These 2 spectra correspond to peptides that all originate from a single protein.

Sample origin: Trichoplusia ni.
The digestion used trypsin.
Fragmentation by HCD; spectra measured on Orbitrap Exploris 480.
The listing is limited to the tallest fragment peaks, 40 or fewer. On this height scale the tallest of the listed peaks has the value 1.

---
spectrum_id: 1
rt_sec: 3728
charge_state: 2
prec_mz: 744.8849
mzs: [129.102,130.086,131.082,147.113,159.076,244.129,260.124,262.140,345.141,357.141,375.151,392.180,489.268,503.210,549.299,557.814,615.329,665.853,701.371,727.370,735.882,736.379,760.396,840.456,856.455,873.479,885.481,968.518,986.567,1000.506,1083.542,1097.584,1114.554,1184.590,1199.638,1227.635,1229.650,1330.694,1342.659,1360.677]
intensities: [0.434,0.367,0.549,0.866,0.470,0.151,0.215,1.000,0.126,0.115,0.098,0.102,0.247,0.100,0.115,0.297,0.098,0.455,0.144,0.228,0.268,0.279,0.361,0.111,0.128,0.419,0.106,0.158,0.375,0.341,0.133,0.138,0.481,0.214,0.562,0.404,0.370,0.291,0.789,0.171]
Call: SATDQLLRDNIDK
Confidence: near certain, 99%
Also possible: none
Peaks accounted for:
147.113,y1
262.140,y2
489.268,y4
760.396,y6
873.479,y7
986.567,y8
557.814,y9^2
1229.650,y10
615.329,y10^2
1330.694,y11
665.853,y11^2
701.371,y12^2
159.076,b2
260.124,b3
375.151,b4
503.210,b5
885.481,b8
1000.506,b9
1114.554,b10
1227.635,b11
1342.659,b12
129.102,y1-H2O
130.086,y1-NH3
244.129,y2-H2O
856.455,y7-NH3
549.299,y9-NH3^2
357.141,b4-H2O
131.082,a2
1199.638,a11
735.882,p-H2O^2
736.379,p-NH3^2
345.141,internal TDQ

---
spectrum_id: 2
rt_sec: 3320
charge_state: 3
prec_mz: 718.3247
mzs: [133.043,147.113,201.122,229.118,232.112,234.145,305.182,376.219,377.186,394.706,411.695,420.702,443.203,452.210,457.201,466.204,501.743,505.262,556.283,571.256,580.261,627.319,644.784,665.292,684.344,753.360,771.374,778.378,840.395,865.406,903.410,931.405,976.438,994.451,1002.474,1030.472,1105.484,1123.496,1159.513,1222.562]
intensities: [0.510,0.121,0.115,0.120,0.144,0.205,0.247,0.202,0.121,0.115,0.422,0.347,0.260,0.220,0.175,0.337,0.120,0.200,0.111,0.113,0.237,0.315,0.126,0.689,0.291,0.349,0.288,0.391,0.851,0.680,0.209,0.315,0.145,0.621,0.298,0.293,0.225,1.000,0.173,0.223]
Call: PRNSTAGSC(+57.02)VEESLC(+57.02)EAASK
Confidence: near certain, 99%
Also possible: none
Peaks accounted for:
147.113,y1
234.145,y2
305.182,y3
376.219,y4
505.262,y5
665.292,y6
778.378,y7
865.406,y8
994.451,y9
1123.496,y10
1222.562,y11
556.283,b5
627.319,b6
684.344,b7
771.374,b8
931.405,b9
466.204,b9^2
1030.472,b10
1159.513,b11
580.261,b11^2
644.784,b12^2
976.438,y9-H2O
1105.484,y10-H2O
753.360,b8-H2O
377.186,b8-H2O^2
457.201,b9-H2O^2
571.256,b11-H2O^2
903.410,a9
1002.474,a10
201.122,internal SL
229.118,internal VE
133.043,immonium C(cam)

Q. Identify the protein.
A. Enhancer of mRNA-decapping protein 4 isoform X1 (LOC113501101, A0A7E5WB31).

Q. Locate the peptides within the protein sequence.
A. PRNSTAGSCVEESLCEAASK (788-807), SATDQLLRDNIDK (1028-1040).

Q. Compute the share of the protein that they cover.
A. They cover 2% of the protein, 33 of its 1329 residues.